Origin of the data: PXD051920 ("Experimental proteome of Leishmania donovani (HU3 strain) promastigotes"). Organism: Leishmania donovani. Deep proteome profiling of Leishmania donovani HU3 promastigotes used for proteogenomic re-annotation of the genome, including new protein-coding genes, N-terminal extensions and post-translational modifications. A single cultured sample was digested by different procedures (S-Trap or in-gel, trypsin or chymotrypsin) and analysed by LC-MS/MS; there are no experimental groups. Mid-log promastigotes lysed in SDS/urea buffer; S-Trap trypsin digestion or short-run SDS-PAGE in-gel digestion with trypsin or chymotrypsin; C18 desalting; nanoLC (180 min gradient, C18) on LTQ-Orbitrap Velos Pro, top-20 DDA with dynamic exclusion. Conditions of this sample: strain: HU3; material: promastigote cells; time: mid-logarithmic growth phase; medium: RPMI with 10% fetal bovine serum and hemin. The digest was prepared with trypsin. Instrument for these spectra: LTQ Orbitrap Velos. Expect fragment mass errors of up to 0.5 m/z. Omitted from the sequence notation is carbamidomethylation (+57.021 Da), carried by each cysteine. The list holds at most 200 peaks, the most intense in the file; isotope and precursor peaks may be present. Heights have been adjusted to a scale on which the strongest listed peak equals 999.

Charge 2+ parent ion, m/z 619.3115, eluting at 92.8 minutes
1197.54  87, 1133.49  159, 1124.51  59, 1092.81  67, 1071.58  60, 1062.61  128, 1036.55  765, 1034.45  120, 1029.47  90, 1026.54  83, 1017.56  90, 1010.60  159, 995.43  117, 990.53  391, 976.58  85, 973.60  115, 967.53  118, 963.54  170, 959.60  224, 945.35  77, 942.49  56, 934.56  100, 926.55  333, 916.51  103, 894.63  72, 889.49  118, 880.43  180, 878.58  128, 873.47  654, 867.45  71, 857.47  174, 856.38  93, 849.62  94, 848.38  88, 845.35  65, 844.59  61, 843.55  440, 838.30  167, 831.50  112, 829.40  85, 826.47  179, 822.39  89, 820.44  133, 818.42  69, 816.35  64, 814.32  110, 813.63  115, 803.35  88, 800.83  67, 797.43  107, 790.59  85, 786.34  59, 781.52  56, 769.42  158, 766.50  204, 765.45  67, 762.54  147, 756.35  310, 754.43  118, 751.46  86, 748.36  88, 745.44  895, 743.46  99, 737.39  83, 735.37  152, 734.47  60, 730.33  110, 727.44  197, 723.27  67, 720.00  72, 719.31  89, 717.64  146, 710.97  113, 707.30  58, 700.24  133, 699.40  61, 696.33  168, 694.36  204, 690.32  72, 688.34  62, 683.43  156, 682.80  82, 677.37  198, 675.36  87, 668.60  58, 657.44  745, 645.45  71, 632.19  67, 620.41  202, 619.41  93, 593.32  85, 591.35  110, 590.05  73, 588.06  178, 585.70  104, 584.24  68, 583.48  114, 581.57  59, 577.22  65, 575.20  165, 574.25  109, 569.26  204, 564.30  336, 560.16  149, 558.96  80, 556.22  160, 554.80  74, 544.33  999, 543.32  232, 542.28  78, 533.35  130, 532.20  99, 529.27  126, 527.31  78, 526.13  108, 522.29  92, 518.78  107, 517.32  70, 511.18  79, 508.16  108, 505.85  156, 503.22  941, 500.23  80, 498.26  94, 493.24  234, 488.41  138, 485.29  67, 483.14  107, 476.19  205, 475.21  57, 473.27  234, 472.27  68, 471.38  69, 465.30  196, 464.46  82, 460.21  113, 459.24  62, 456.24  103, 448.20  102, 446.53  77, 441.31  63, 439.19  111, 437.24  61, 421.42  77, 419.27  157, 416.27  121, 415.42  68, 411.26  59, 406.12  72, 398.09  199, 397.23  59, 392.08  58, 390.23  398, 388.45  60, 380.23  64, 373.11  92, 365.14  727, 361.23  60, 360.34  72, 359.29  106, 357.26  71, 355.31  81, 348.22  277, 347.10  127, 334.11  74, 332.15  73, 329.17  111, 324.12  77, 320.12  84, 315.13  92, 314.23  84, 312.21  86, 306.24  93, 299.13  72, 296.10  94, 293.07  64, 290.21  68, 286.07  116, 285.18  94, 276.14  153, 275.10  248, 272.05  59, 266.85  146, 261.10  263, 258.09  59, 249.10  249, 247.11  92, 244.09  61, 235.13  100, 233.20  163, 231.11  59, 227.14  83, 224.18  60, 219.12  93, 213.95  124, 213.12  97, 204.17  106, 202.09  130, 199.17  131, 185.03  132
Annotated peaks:
  204.17 y2
  275.10 y3
  390.23 y4
  503.22 y5
  745.44 y7
  873.47 y8
  1036.55 y9
  202.09 b2
  365.14 b3
  493.24 b4
  735.37 b6
  848.38 b7
  963.54 b8
  1034.45 b9
  485.29 y5-H2O
  727.44 y7-H2O
  185.03 b2-NH3
  347.10 b3-H2O
  348.22 b3-NH3
  475.21 b4-H2O
  476.19 b4-NH3
  945.35 b8-H2O
  707.30 a6
Proposed peptides: {"NSYQEIIDAGK": "99%"}
Formula: C53H84N14O20
Precursor error: +7.9 ppm
Cleavages seen: 7 of 10
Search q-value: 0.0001
Observed mass: 1236.608 Da